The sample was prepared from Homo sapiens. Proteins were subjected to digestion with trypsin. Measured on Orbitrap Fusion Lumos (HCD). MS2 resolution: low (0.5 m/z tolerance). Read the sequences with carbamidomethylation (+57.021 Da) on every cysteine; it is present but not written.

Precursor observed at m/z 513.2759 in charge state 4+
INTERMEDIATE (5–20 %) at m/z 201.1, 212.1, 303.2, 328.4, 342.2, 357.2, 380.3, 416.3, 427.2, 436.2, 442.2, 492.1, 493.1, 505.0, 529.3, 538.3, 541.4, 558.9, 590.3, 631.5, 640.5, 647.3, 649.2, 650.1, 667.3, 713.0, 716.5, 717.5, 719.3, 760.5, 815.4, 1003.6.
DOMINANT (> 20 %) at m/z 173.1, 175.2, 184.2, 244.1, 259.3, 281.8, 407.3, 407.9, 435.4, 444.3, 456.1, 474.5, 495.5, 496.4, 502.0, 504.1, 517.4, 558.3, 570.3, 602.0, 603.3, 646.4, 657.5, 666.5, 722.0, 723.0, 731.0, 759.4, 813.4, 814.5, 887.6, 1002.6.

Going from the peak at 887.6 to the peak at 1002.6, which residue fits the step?
The separation is 115.0, consistent with aspartate (D) at residue mass 115.0.

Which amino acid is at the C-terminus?
Arginine, R.

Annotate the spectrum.
175.2 = y1 | 303.2 = y2 | 416.3 = y3 | 517.4 = y4 | 259.3 = y4++ | 646.4 = y5 | 759.4 = y6 | 380.3 = y6++ | 887.6 = y7 | 444.3 = y7++ | 1002.6 = y8 | 502.0 = y8++ | 558.3 = y9++ | 602.0 = y10++ | 666.5 = y11++ | 731.0 = y12++ | 427.2 = b4 | 590.3 = b5 | 719.3 = b6 | 647.3 = y5 iso1 | 760.5 = y6 iso1 | 1003.6 = y8 iso1

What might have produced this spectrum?
- IKNAYEESLDQLETLKR: 99%

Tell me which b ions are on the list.
b4, b5 and b6.

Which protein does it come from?
Myosin-2 (MYH2, Q9UKX2), residues 1490 to 1506 (other genes whose proteins hold it: 1).

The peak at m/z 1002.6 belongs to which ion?
The peak at m/z 1002.6 comes from y8, that is, the last 8 residues (DQLETLKR), charge 1+.

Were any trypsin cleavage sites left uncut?
2; cleavage was missed after K2 and K16.